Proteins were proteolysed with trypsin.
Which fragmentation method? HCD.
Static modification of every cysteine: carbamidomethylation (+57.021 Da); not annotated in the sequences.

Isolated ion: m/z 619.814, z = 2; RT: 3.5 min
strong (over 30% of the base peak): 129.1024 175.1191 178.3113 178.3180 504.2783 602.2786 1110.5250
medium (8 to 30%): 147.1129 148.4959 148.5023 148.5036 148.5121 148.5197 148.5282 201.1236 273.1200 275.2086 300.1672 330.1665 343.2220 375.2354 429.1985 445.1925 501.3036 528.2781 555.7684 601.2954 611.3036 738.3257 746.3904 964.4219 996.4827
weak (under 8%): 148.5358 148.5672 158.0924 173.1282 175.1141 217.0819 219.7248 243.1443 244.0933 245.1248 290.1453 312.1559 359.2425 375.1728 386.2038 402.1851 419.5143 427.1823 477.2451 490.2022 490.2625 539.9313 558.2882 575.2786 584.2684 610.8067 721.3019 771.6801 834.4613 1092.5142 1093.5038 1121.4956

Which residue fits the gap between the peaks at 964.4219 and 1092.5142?
Spacing 128.0923 -> lysine (K), residue mass 128.0950.

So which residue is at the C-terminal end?
That is lysine (K).

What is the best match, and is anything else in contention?
KNSYMNPEKK (prob. 99%)

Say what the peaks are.
mz,ion
129.1024,y1-H2O
147.1129,y1
243.1443,b2
275.2086,y2
501.3036,y4
555.7684,y9^2+
610.8067,precursor-H2O^2+
611.3036,precursor-NH3^2+
721.3019,b6-NH3
738.3257,b6
746.3904,y6
964.4219,b8
996.4827,y8
1092.5142,b9
1093.5038,y9-NH3
1110.5250,y9

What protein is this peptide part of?
Neprilysin (MME, P08473), residues 737 to 746.

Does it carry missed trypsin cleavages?
2, C-terminal to K1 and K9.